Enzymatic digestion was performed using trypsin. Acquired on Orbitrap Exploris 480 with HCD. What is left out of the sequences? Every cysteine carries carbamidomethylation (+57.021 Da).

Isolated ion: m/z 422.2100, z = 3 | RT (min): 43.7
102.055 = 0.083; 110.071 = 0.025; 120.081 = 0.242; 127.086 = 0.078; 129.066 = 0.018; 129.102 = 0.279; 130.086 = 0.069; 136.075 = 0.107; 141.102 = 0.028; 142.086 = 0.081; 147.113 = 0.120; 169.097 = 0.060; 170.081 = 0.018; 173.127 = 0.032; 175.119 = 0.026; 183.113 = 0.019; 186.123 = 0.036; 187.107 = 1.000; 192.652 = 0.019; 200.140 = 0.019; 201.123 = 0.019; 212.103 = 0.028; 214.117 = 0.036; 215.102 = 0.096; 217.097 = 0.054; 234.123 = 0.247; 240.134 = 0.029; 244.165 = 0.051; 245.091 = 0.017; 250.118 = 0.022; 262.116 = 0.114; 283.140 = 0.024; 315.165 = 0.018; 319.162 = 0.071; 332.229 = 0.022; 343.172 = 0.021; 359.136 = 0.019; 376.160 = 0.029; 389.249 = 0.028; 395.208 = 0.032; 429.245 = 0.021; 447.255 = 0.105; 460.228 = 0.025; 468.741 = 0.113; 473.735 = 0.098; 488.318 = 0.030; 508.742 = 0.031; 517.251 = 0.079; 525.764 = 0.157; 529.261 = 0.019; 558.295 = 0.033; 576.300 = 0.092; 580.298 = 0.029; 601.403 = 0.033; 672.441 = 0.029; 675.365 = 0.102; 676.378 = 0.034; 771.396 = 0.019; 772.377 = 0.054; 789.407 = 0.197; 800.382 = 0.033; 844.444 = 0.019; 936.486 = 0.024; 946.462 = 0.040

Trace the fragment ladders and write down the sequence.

The precursor appears at m/z 422.2100 with charge 3+; its neutral mass is 1263.608 Da.

y series, reading in from the C-terminus, initial value water plus a proton (19.018):
y1 147.113: +128.095 = K
y3 319.162: +172.049 = a mass that would fit D + G
y4 447.255: +128.093 = K
y5 576.300: +129.045 = E
y6 675.365: +99.065 = V
y7 789.407: +114.042 = N
y8 936.486: +147.079 = F
Difference between MH+ and the last y ion: 328.13 = residues left unassigned

b series (read from the N-terminus; start 1.007, a proton):
b2 215.102: +214.095 = a mass that would fit D + V
b? 946.462: +731.360 = residues left unassigned
From the end of the b ladder to the whole peptide (MH+, less water): 300.14 = residues left unassigned

Joining the ladders at b 215.102 and y 936.486: 114.03 = N

Together the steps give [214.095]NFNVEK[172.049]K, with each open stretch written as its mass.

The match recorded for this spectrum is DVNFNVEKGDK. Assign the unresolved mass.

- DV: calculated 214.095, observed 214.095
- GD: calculated 172.048, observed 172.049
Total: 1263.610 Da calculated, 1263.608 Da from the precursor.

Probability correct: 0.99
Peak assignments:
ion	m/z
imm. E	102.055
imm. F	120.081
y1-18	129.102
y1-17	130.086
y1	147.113
KG internal	186.123
a2	187.107
VN internal	214.117
b2	215.102
NF-28 internal	234.123
NF internal	262.116
EKG internal	315.165
y3	319.162
NFN internal	376.160
y7(2+)	395.208
y4-18	429.245
y4	447.255
y8-17(2+)	460.228
y8(2+)	468.741
b8(2+)	473.735
y9-17(2+)	517.251
y9(2+)	525.764
y5	576.300
y6	675.365
y7-18	771.396
y7-17	772.377
y7	789.407
y8	936.486
b8	946.462